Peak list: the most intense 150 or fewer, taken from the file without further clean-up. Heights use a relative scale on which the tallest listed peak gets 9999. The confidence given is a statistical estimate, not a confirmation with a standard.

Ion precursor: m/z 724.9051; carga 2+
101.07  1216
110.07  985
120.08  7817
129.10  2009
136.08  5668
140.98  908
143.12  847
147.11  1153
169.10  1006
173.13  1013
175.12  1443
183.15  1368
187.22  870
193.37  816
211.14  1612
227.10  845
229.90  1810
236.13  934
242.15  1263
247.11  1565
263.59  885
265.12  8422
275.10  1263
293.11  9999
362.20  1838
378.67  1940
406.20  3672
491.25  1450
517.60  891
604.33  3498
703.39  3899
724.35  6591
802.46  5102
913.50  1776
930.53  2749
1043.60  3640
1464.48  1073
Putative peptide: EYIIQVVLENTK - 99%
Calculated monoisotopic mass: 1447.7922 Da
Explained intensity: 62%
Source protein: HEAT repeat-containing protein (TGGT1_295040, A0A125YVL7)
Position in protein: 263-274
Residues whose order the peaks leave open: E1-Y2, N10-T11
Explained peaks: 293.11 is b2 | 265.12 is a2 | 136.08 is imm(Y) | 802.46 is y7 | 703.39 is y6 | 406.20 is b3 | 1043.60 is y9 | 604.33 is y5 | 930.53 is y8 | 129.10 is y1-H2O | 362.20 is y3 | 913.50 is y8-NH3 | 491.25 is y4 | 242.15 is int(IQ) | 275.10 is b2-H2O | 101.07 is imm(Q) | 147.11 is y1

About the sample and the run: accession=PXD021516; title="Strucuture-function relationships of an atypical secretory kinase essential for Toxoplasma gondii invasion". The sample was obtained from Toxoplasma gondii GT1. Cleavage enzyme: trypsin. Measured on Q Exactive Plus.